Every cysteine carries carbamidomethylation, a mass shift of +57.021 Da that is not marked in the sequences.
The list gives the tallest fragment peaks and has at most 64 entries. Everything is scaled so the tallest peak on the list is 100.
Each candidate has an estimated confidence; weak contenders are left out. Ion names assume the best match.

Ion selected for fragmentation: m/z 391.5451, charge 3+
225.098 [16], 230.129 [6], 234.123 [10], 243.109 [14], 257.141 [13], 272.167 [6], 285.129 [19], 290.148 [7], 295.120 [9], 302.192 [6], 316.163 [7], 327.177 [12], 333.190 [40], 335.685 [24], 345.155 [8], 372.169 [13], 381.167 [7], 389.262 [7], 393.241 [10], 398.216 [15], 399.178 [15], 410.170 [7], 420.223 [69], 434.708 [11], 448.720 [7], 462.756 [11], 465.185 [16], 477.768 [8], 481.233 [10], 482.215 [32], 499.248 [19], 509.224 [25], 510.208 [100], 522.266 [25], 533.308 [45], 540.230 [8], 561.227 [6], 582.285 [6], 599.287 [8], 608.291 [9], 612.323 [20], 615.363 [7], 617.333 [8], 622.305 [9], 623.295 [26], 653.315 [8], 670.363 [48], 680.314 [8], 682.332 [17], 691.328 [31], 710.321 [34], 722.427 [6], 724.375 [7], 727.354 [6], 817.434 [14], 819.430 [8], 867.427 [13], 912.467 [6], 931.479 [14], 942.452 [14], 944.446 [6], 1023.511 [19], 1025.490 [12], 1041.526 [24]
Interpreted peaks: y2 333.19 | y3 420.22 | y4 533.31 | y5 670.36 | y5^2+ 335.69 | y6 817.43 | y7 931.48 | y2-17 316.16 | y5-17^2+ 327.18 | y8-18 1041.53 | b5-18 622.31 | b5-17 623.30 | internal FHI 398.22 | internal NFH 399.18
Peptide matches:
  IQNFHISWK: confident, 99%
Cleavages seen: 6 of 8
From protein: Alpha-actinin-1 (Actn1, Q7TPR4)
Residues: 166-174
Taxon: Mus musculus
Measured neutral mass: 1171.613 Da
Peptide ends: one end was not made by the enzyme

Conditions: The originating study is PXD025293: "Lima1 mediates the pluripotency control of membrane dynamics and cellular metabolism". Sample from Mus musculus. Recorded for this sample: treatment: proximity-dependent biotinylation of Lima1 interactors; extract: anti-biotin antibody enrichment of biotinylated peptides. Protease used: trypsin. Note that the instrument was timsTOF Pro. Note that fragments of known charge are reported as if singly charged.